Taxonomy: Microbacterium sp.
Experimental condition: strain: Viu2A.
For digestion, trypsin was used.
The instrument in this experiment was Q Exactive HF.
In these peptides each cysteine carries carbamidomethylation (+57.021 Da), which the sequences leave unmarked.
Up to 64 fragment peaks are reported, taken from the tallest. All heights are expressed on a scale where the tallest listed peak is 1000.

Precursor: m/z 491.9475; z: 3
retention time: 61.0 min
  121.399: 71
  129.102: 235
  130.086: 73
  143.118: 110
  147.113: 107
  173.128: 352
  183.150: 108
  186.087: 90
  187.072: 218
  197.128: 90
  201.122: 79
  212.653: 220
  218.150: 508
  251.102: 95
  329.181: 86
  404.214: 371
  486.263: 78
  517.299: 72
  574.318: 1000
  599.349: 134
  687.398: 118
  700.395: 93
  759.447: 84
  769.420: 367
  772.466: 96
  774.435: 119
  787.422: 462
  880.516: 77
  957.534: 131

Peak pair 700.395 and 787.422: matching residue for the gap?
The separation is 87.027, consistent with serine (S) at residue mass 87.032.

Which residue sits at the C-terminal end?
K (lysine).

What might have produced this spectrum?
TVRELTSLGLGEAK (99%)

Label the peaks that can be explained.
  574.318 y6
  218.150 y2
  787.422 b7
  404.214 y4
  769.420 b7-H2O
  173.128 a2
  129.102 y1-H2O
  187.072 internal GE
  599.349 b5
  957.534 b9
  774.435 y8
  687.398 y7
  147.113 y1
  700.395 b6
  329.181 y3-H2O
  201.122 b2
  486.263 b4
  130.086 y1-NH3
  517.299 y5

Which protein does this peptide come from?
50S ribosomal protein L7/L12 (rplL, A0ACD4B4M9, Microbacterium maritypicum), residues 78 to 91.

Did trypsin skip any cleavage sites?
Yes: after R3 (1 in all).

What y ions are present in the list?
y1, y2, y4, y5, y6, y7 and y8.